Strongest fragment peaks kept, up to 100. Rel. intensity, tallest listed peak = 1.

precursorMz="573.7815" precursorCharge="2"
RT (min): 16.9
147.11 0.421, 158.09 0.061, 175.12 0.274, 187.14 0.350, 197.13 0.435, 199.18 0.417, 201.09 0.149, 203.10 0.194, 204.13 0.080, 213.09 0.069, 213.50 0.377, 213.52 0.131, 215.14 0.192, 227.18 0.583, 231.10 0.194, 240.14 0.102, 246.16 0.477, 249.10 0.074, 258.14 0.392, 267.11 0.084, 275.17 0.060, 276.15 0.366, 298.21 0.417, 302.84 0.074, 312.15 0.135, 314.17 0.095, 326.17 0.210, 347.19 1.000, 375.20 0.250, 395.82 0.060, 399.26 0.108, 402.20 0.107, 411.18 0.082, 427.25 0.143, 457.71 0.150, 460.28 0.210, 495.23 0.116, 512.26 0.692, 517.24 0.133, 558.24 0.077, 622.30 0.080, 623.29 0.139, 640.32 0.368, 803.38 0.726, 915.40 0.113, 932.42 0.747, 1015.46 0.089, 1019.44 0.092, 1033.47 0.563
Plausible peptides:
1. ITEYQHEAR (prob. 99%)
PTMs: none
Chemical formula: C49H75N15O17
Error: +1.7 ppm
Explained intensity: 58%
Bonds covered: 8 of 8
Source protein: Integrator complex subunit 13 (INTS13, Q9NVM9)
Residues whose order the peaks leave open: none
Peak identities: 158.09 = y1-NH3, 175.12 = y1, 187.14 = a2, 197.13 = b2-H2O, 201.09 = internal EA, 203.10 = internal TE-CO, 213.09 = internal TE-H2O, 215.14 = b2, 231.10 = internal TE, 246.16 = y2, 249.10 = internal HE-H2O, 267.11 = internal HE, 312.15 = y5-NH3++, 326.17 = b3-H2O, 375.20 = y3, 402.20 = y6++, 457.71 = y7-H2O++, 495.23 = y4-NH3, 512.26 = y4, 517.24 = y8++, 622.30 = y5-H2O, 623.29 = y5-NH3, 640.32 = y5, 803.38 = y6, 915.40 = y7-NH3, 932.42 = y7, 1015.46 = y8-H2O, 1033.47 = y8

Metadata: The sample was sourced from Homo sapiens. The sample was digested using trypsin. Data were collected with HCD fragmentation on Q Exactive HF.